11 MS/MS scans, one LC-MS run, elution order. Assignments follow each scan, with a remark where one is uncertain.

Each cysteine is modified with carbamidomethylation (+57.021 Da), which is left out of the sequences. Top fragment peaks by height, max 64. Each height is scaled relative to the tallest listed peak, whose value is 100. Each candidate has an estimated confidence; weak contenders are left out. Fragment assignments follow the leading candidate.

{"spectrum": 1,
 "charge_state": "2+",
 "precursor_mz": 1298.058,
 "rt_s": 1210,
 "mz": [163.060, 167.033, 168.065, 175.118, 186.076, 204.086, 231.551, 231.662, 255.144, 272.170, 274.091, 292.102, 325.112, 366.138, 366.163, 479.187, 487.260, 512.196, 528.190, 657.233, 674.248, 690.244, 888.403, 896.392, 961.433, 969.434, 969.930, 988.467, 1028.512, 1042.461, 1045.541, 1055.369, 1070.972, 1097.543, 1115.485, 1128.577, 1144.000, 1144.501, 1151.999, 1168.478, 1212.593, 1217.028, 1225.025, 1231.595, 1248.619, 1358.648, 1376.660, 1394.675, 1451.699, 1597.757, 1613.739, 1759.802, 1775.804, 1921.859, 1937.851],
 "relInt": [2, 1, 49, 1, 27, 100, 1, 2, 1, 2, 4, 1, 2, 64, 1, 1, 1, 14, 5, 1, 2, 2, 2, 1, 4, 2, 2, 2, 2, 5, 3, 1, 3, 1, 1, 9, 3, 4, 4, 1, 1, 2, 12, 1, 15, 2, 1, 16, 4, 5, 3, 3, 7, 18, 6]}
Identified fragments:
204.086  ox HexNAc
366.138  ox HexHexNAc
168.065  ox HexNAc-2H2O
186.076  ox HexNAc-H2O
1394.675  Y1+Fuc
1248.619  Y1
512.196  ox HexHexNAcFuc
1775.804  Y4
1937.851  Y5
1597.757  Y2+Fuc
528.190  ox Hex2HexNAc
1451.699  Y2
1045.541  Y0
1613.739  Y3
969.930  Y5++ isotope
888.403  Y4++
272.170  y2
969.434  Y5++
255.144  y2-NH3
487.260  y5
175.118  y1
Proposed sequence: FLPSNGSAPR with an N-glycan of about 1550 Da, composition not settled, high, 90%

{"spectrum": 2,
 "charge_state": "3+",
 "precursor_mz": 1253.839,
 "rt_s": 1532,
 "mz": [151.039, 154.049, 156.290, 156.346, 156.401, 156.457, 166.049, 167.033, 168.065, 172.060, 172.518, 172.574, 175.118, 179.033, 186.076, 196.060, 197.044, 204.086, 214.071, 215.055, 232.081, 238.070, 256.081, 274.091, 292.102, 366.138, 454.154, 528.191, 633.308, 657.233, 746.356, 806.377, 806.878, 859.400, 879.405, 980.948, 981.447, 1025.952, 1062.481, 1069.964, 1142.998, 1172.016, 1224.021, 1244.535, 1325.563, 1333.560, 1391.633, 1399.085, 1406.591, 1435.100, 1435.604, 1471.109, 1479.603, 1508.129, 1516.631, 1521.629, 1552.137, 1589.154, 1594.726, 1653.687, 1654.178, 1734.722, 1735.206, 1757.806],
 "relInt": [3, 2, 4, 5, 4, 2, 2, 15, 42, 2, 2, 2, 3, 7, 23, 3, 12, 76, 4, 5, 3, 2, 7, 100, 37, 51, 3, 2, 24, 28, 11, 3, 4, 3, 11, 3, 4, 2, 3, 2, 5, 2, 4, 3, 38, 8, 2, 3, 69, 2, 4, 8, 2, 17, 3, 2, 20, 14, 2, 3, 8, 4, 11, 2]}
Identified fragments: no ion series assigned
Proposed sequence: unknown

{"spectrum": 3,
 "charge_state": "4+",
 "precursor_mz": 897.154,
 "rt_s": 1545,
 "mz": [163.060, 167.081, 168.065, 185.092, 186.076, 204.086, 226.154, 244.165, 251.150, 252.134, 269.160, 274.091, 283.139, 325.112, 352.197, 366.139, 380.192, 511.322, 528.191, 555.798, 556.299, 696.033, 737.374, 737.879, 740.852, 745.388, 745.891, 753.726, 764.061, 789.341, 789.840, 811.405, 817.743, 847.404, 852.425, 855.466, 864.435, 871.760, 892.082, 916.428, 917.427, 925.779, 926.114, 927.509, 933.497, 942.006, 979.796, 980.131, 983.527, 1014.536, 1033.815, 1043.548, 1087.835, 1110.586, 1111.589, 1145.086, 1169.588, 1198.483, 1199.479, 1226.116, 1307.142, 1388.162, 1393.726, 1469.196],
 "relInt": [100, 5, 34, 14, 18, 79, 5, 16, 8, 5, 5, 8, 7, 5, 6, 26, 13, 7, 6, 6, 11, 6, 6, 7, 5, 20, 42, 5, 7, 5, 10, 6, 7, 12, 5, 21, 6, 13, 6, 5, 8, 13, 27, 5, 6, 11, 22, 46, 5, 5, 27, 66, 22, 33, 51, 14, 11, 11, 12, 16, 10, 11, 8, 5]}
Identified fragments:
204.086  ox HexNAc
1043.548  Y1++
168.065  ox HexNAc-2H2O
926.114  Y5+++ isotope
366.139  ox HexHexNAc
186.076  ox HexNAc-H2O
244.165  y2
1226.116  Y3++
1145.086  Y2++
871.760  Y4+++
925.779  Y5+++
942.006  Y0++
1169.588  b10-NH3
1388.162  Y5++
1307.142  Y4++
251.150  b2
817.743  Y3+++
511.322  y5
528.191  ox Hex2HexNAc
696.033  Y1+++
927.509  y9
226.154  y2-H2O
Proposed sequence: LHINHNN(+1702.58)LTESVGPLPK, high, 90%
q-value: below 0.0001

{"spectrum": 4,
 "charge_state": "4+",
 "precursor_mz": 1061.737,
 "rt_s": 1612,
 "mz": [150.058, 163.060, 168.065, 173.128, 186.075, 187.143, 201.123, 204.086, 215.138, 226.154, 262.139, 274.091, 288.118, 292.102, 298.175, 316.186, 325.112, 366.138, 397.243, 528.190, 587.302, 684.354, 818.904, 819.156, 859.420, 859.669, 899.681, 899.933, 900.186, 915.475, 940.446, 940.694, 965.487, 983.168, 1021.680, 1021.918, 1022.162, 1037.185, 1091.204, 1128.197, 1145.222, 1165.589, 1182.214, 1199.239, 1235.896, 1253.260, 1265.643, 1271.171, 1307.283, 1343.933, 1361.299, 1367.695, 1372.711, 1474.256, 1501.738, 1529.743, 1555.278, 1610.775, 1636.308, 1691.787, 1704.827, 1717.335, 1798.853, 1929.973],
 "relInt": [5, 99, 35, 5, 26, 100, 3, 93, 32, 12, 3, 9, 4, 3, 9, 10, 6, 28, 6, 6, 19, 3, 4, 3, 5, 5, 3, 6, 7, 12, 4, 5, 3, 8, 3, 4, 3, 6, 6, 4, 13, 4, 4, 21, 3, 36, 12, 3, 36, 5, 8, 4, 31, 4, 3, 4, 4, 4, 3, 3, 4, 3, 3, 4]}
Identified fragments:
187.143  a2
204.086  ox HexNAc
168.065  ox HexNAc-2H2O
215.138  b2
1372.711  Y1++
366.138  ox HexHexNAc
186.075  ox HexNAc-H2O
587.302  y5
1145.222  Y5+++
915.475  Y1+++
226.154  internal-PK
316.186  b3
298.175  b3-H2O
983.168  Y2+++
1091.204  Y4+++
528.190  ox Hex2HexNAc
1037.185  Y3+++
397.243  b4-H2O
173.128  internal-TV-CO
1555.278  Y3++
1474.256  Y2++
288.118  internal-SAE
1271.171  Y0++
684.354  b7-H2O
262.139  y2
1636.308  Y4++
1717.335  Y5++
1501.738  y14
201.123  internal-TV
Proposed sequence: TITVSAELPKPSISSNNSKPVEDK plus an N-glycan near 1703 Da; its composition is open, high, 90%

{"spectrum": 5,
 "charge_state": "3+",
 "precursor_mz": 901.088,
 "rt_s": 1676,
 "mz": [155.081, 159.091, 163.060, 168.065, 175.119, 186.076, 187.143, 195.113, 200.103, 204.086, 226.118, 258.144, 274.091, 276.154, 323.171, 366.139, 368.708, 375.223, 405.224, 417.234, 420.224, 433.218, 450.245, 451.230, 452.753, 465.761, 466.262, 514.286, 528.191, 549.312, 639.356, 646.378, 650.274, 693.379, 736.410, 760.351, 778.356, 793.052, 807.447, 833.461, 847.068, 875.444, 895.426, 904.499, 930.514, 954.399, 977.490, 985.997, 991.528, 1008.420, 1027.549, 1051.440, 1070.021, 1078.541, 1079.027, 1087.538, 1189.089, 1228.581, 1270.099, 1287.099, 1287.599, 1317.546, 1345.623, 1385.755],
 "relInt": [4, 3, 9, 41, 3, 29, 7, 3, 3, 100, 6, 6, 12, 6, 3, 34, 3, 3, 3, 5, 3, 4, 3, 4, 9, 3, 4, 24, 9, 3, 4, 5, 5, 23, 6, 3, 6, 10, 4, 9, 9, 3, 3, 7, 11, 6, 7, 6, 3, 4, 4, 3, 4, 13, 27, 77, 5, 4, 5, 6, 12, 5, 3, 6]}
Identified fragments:
204.086  ox HexNAc
1087.538  Y1++
168.065  ox HexNAc-2H2O
366.139  ox HexHexNAc
186.076  ox HexNAc-H2O
1078.541  b10-H2O
793.052  Y2+++
528.191  ox Hex2HexNAc
847.068  Y3+++
258.144  y2-H2O
985.997  Y0++
276.154  y2
1270.099  Y3++
646.378  y6
433.218  b4-NH3
375.223  y3
549.312  b5
450.245  b4
200.103  b2
875.444  y8
Proposed sequence: QAIHVGNQTFNDGTIVEK plus an N-glycan near 730 Da; its composition is open, high, 90%

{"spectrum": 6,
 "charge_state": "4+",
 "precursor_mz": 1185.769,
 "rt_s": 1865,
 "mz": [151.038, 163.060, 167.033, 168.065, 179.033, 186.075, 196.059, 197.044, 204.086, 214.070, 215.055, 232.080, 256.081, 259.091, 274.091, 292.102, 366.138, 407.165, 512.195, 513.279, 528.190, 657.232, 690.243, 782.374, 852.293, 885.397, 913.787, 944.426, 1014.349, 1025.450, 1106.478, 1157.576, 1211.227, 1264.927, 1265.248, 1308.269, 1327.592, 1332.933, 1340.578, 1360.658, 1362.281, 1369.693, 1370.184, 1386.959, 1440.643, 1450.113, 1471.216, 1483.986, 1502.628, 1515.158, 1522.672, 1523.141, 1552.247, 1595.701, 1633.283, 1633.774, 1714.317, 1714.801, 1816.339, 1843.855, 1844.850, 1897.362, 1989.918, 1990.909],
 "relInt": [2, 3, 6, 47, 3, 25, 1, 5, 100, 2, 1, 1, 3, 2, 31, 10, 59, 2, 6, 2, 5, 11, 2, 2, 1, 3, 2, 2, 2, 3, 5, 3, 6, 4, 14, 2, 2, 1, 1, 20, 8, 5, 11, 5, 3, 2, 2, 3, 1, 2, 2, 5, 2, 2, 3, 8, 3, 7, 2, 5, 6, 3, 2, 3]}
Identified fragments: no ion series assigned
Proposed sequence: no confident match

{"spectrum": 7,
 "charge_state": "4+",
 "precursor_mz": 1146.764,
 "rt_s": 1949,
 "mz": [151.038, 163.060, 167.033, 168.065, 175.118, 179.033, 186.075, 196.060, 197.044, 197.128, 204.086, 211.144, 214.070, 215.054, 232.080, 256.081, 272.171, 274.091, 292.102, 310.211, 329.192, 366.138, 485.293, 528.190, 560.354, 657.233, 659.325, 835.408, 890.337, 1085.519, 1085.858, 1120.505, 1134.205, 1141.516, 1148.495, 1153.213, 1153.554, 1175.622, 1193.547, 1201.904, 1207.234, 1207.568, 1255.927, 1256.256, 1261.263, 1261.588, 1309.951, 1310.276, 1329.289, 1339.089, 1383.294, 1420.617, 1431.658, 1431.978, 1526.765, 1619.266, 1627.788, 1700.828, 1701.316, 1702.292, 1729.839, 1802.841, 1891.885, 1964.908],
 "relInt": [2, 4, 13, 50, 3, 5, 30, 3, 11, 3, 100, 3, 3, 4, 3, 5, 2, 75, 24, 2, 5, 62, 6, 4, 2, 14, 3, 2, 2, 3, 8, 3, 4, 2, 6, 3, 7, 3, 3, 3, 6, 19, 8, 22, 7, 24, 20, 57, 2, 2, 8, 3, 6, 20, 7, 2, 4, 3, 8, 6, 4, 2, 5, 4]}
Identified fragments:
204.086  ox HexNAc
274.091  ox NeuAc-H2O
366.138  ox HexHexNAc
168.065  ox HexNAc-2H2O
186.075  ox HexNAc-H2O
292.102  ox NeuAc
1207.568  Y3+++ isotope
657.233  ox HexHexNAcNeuAc
1085.858  Y1+++ isotope
1153.554  Y2+++ isotope
485.293  y4
1207.234  Y3+++
329.192  y3
1627.788  Y1++
528.190  ox Hex2HexNAc
1134.205  Y1+Fuc+++
197.128  b2
175.118  y1
1175.622  b10
1201.904  Y2+Fuc+++
211.144  internal-PL
1153.213  Y2+++
1085.519  Y1+++
560.354  b5
835.408  b7
310.211  b3
Proposed sequence: VPLLHCDLINPGAQNISNCTYADRPGR + an N-glycan of composition HexNAc3Hex3Fuc1NeuAc1 (+1532.550 Da) (site open), high, 90%

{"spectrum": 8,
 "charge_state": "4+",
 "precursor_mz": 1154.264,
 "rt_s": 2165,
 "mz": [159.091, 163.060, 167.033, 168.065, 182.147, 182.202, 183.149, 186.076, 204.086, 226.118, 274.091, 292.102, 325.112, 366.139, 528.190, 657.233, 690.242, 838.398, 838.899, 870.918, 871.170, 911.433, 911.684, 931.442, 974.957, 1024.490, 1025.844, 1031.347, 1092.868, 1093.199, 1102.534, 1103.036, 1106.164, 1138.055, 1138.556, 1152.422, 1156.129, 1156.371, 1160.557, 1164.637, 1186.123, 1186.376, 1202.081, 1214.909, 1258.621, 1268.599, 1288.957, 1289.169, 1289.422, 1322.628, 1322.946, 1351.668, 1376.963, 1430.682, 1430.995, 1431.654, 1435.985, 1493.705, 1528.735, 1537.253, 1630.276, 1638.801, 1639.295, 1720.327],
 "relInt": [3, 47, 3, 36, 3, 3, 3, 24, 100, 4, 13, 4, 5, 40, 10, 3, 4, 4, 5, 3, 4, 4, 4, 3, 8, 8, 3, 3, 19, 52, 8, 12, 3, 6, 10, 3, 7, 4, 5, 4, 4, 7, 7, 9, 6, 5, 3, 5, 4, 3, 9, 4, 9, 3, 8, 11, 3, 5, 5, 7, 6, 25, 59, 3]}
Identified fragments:
204.086  ox HexNAc
1639.295  Y1++ isotope
1093.199  Y1+++ isotope
366.139  ox HexHexNAc
168.065  ox HexNAc-2H2O
1638.801  Y1++
186.076  ox HexNAc-H2O
1092.868  Y1+++
1103.036  y20++ isotope
1138.556  y21++ isotope
528.190  ox Hex2HexNAc
974.957  y17++
1102.534  y20++
1024.490  y18++
1537.253  Y0++
1202.081  y22++
1138.055  y21++
1258.621  y23++
838.899  y15++ isotope
1160.557  Y2+++
1268.599  Y4+++
1351.668  y24++
838.398  y15++
226.118  internal-QP
931.442  y16++
1430.682  y26++
159.091  imm. W
Proposed sequence: VNGTWLQAGVVSWGEGCAQPNRPGIYTR plus an N-glycan near 1541 Da; its composition is open, high, 90%

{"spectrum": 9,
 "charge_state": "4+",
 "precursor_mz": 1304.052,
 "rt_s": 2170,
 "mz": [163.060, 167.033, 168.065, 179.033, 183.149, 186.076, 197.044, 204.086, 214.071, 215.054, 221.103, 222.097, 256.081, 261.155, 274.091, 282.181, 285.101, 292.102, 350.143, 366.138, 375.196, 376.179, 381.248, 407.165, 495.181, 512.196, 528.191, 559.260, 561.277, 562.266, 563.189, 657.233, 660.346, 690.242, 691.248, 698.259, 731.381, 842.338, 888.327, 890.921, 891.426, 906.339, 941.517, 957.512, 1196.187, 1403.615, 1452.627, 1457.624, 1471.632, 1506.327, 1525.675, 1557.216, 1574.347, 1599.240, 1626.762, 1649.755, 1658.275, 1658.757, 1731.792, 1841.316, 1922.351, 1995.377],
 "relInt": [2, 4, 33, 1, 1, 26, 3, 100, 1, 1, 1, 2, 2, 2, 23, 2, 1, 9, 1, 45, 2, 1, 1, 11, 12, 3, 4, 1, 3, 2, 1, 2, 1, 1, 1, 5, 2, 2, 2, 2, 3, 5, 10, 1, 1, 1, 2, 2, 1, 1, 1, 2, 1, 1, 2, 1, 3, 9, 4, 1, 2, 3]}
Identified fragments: no ion series assigned
Proposed sequence: not identified

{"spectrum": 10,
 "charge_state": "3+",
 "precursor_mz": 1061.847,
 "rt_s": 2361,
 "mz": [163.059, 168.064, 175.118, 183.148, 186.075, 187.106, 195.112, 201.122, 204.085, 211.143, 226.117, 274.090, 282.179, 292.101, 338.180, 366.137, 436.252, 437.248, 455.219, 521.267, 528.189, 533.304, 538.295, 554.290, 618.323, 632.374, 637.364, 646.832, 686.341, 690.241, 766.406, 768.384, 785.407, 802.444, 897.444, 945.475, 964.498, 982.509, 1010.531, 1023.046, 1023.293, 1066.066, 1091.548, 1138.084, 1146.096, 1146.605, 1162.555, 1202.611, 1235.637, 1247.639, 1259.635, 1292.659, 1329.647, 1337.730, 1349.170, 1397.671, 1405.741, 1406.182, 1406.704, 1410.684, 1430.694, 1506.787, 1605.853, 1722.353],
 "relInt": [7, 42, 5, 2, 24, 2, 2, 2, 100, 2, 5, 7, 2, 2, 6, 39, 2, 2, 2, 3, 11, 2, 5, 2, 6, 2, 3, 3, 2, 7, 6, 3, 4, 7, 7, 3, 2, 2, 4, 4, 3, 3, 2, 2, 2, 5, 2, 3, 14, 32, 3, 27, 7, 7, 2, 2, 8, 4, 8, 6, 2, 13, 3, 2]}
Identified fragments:
204.085  ox HexNAc
168.064  ox HexNAc-2H2O
366.137  ox HexHexNAc
1247.639  Y1++
1292.659  y11
186.075  ox HexNAc-H2O
1235.637  y10
1506.787  y13
528.189  ox Hex2HexNAc
1405.741  y12
897.444  y7
618.323  y10++
338.180  y2
766.406  y6
175.118  y1
1146.605  Y0++ isotope
226.117  internal-PQ
538.295  y4
1010.531  y8
785.407  b8
637.364  y5
646.832  y11++
768.384  b8-NH3
521.267  y4-NH3
1605.853  y14
437.248  y3
1349.170  Y2++
554.290  b6-H2O
187.106  b2
201.122  internal-VT
1146.096  Y0++
982.509  b10-NH3
686.341  b7
Proposed sequence: VSVNTANVTLGPQLMEVTVYR plus an N-glycan near 892 Da; its composition is open, high, 90%

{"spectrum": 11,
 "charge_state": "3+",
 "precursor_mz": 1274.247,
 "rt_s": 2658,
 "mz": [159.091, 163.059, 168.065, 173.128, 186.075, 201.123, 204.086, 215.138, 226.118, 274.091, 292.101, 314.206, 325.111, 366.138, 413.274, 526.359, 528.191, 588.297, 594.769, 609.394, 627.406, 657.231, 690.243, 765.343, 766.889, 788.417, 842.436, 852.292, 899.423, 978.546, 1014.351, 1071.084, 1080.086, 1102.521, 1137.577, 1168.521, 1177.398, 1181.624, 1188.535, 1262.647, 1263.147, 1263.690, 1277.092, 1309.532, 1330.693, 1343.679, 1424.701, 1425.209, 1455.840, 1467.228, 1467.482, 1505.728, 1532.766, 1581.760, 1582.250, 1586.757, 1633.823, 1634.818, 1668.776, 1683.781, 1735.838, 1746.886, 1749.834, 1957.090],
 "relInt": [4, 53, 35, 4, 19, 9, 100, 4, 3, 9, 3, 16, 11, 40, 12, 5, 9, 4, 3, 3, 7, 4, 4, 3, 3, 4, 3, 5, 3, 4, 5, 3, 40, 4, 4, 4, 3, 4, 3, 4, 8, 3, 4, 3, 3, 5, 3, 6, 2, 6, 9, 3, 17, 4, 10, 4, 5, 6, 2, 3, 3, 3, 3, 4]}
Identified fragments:
204.086  ox HexNAc
366.138  ox HexHexNAc
1080.086  Y1++
168.065  ox HexNAc-2H2O
186.075  ox HexNAc-H2O
314.206  b3
413.274  b4
201.123  b2
528.191  ox Hex2HexNAc
1263.147  Y3++ isotope
627.406  b6
1425.209  Y5++ isotope
526.359  b5
1343.679  Y4++
173.128  a2
1181.624  Y2++
215.138  internal-LT
1262.647  Y3++
978.546  Y0++
226.118  internal-PAG
609.394  b6-H2O
1424.701  Y5++
Proposed sequence: SLLVLTPAGLTQMLNQTR carrying about 1865 Da of N-glycan of unsettled composition, high, 90%

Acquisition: The proteins had been digested by trypsin. Fragmentation method: HCD.